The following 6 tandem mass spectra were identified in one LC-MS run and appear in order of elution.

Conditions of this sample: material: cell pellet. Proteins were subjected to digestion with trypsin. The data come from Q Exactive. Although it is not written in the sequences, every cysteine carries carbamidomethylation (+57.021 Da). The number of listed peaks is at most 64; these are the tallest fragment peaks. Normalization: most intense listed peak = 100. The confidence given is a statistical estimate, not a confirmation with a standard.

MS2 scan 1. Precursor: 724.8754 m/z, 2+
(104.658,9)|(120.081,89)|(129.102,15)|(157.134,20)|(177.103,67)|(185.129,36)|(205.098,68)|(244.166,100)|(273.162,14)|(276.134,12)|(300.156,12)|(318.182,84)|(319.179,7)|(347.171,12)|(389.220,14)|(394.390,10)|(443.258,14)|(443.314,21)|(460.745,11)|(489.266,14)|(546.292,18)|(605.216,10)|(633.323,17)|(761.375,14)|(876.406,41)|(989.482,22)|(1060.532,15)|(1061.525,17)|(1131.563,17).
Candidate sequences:
1. GFIAALDQSGGSTPK, confident
Mass error: +3.8 ppm
Observed mass: 1447.736 Da
Peak labels: immonium F at 120.081; y1-H2O at 129.102; internal-IA-CO at 157.134; a2 at 177.103; internal-IA at 185.129; b2 at 205.098; y2 at 244.166; internal-ALD at 300.156; b3 at 318.182; b4 at 389.220; y5 at 489.266; y6 at 546.292; y7 at 633.323; y8 at 761.375; y9 at 876.406; y10 at 989.482; y11 at 1060.532; y12 at 1131.563

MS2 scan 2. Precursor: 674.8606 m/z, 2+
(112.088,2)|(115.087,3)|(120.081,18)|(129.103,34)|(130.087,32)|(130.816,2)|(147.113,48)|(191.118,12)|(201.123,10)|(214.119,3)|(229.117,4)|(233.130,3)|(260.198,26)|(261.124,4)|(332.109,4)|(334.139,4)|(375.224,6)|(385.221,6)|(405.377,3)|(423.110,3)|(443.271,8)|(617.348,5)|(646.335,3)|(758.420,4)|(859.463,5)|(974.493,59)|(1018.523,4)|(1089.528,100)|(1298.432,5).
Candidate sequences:
1. DLRPYLTDDLK, confident
Mass error: +2.4 ppm
Observed mass: 1347.707 Da
Peak labels: immonium R-NH3 at 112.088; y1-H2O at 129.103; y1-NH3 at 130.087; y1 at 147.113; a2 at 201.123; b2 at 229.117; internal-PY-CO at 233.130; y2 at 260.198; internal-PY at 261.124; internal-TDD at 332.109; y3 at 375.224; b3 at 385.221; y10^2 at 617.348; b6 at 758.420; b7 at 859.463; b8 at 974.493; b9 at 1089.528

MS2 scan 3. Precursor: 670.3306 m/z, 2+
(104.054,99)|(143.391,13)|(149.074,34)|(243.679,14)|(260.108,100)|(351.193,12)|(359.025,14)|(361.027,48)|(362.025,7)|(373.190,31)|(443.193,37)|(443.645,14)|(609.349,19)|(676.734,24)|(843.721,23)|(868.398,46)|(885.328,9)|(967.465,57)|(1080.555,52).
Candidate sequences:
1. MQIVEYLCQR, fairly confident
Mass error: +3.1 ppm
Observed mass: 1338.647 Da
Peak labels: immonium M at 104.054; b2 at 260.108; b3 at 373.190; y6 at 868.398; y7 at 967.465; y8 at 1080.555

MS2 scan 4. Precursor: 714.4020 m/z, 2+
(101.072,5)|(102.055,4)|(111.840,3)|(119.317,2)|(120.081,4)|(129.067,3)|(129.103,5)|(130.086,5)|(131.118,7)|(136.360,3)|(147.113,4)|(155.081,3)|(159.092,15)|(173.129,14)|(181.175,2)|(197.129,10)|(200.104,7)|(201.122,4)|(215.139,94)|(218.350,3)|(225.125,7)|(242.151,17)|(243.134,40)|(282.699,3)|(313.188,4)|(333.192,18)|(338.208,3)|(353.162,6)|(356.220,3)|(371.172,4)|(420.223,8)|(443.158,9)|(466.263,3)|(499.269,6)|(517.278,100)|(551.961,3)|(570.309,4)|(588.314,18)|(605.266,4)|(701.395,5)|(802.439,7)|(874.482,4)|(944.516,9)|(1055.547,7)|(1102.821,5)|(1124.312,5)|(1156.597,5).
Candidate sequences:
1. EIIQAATLAPSWK, confident
Mass error: +5.2 ppm
Observed mass: 1426.789 Da
Peak labels: immonium Q at 101.072; a1 at 102.055; y1-H2O at 129.103; y1-NH3 at 130.086; y1 at 147.113; immonium W at 159.092; internal-QA at 200.104; a2 at 215.139; b2-H2O at 225.125; internal-IQ at 242.151; b2 at 243.134; internal-IQA at 313.188; y2 at 333.192; b3-H2O at 338.208; internal-PSW-H2O at 353.162; b3 at 356.220; internal-PSW at 371.172; y3 at 420.223; b4-H2O at 466.263; y4-H2O at 499.269; y4 at 517.278; y5-H2O at 570.309; y5 at 588.314; y6 at 701.395; y7 at 802.439; y9 at 944.516; y10-NH3 at 1055.547

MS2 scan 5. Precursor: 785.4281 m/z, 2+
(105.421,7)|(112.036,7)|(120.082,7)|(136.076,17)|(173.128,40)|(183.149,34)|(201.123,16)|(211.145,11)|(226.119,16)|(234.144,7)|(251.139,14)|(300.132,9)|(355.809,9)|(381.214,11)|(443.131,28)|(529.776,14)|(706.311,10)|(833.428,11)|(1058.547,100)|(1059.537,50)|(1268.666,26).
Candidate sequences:
1. SLTPIPGAMGVSIGNR, fairly confident
Mass error: +4.6 ppm
Observed mass: 1568.842 Da
Peak labels: a2 at 173.128; internal-PI-CO at 183.149; b2 at 201.123; internal-PI at 211.145; internal-PGA at 226.119; b4-H2O at 381.214; y11^2 at 529.776; y8 at 833.428; y11 at 1058.547; y13 at 1268.666

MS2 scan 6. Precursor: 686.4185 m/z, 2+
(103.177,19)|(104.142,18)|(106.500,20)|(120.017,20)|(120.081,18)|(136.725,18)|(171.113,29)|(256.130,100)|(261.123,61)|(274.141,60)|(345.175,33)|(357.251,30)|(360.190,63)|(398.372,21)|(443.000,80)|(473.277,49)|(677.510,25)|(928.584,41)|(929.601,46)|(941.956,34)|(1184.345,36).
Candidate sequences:
1. SSVAVPYVIVPLK, fairly confident
Mass error: +3.7 ppm
Observed mass: 1370.822 Da
Peak labels: b3-H2O at 256.130; b3 at 274.141; b4 at 345.175; y3 at 357.251; internal-VPY at 360.190; internal-PYVI at 473.277; y8 at 928.584